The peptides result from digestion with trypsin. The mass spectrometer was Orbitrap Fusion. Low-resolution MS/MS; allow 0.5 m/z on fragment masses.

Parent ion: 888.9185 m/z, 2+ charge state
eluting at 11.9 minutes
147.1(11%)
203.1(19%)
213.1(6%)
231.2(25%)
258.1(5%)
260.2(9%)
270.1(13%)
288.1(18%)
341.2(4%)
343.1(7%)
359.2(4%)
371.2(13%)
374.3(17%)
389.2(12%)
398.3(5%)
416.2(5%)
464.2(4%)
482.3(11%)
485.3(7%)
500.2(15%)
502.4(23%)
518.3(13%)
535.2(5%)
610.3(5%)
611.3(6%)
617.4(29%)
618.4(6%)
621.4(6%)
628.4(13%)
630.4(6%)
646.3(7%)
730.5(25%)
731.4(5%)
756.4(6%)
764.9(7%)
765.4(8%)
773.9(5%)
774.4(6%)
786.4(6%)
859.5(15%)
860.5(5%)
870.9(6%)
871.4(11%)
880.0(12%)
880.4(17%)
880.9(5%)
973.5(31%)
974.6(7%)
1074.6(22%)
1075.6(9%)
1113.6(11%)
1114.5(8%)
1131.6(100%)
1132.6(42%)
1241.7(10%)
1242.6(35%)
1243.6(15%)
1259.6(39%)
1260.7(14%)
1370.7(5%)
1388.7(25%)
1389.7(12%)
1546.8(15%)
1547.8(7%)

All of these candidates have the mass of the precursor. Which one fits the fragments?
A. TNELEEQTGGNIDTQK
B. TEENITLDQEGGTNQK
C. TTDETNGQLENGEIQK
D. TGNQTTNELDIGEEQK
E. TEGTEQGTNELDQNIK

Candidate E.

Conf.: secure
Peak assignments: 147.1 [y1], 203.1 [a2], 213.1 [b2-H2O], 231.2 [b2], 260.2 [y2 or a3], 270.1 [b3-H2O], 288.1 [b3], 371.2 [b4-H2O], 374.3 [y3], 389.2 [b4], 485.3 [y4-NH3], 500.2 [b5-H2O], 502.4 [y4], 518.3 [b5], 617.4 [y5], 621.4 [y11-H2O²⁺], 628.4 [b6-H2O], 630.4 [y11²⁺], 646.3 [b6], 730.5 [y6], 731.4 [y6 isotope], 764.9 [y14-H2O²⁺], 773.9 [y14²⁺], 786.4 [b8-H2O], 859.5 [y7], 860.5 [y7 isotope], 880.0 [parent-H2O²⁺], 973.5 [y8], 974.6 [y8 isotope], 1074.6 [y9], 1075.6 [y9 isotope], 1113.6 [y10-H2O], 1131.6 [y10], 1132.6 [y10 isotope], 1241.7 [y11-H2O], 1242.6 [y11-NH3], 1243.6 [y11-NH3 isotope], 1259.6 [y11], 1260.7 [y11 isotope], 1370.7 [y12-H2O], 1388.7 [y12], 1389.7 [y12 isotope], 1546.8 [y14], 1547.8 [y14 isotope]